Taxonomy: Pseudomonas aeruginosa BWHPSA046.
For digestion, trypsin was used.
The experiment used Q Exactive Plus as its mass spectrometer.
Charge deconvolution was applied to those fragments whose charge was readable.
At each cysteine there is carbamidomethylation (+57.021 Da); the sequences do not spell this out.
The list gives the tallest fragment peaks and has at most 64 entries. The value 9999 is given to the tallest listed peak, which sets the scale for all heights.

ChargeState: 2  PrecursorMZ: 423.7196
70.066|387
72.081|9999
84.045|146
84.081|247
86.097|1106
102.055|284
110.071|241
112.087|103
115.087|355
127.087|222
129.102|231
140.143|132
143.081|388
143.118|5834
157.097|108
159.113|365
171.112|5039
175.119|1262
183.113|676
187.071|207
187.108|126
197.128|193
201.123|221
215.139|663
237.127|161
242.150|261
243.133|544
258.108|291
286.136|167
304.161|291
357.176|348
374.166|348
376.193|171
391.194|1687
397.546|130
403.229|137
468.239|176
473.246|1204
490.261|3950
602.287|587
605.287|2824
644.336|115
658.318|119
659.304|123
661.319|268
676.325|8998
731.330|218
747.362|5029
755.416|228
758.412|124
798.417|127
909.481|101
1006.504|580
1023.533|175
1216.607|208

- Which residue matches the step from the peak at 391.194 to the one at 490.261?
  The spacing of 99.067 matches valine (V), whose residue mass is 99.068.

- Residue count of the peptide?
  Length: 8 residues.

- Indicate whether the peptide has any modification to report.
  The answer is no.

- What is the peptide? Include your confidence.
  VAADVSER
Confidence: 0.99
Could also be: n/a

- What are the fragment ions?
  imm(V) 72.081; y6 676.325; a2 143.118; b2 171.112; y7 747.362; y4 490.261; y5 605.287; y3 391.194; y1 175.119; internal AA 143.081; internal VS-CO 159.113; internal AA-CO 115.087; y3-NH3 374.166; b4 357.176; internal AAD 258.108; y2 304.161; imm(E) 102.055; b3 242.150; internal AD 187.071; imm(E-H2O) 84.045; internal VS 187.108; y6-NH3 659.304; y6-H2O 658.318; imm(R-NH3) 112.087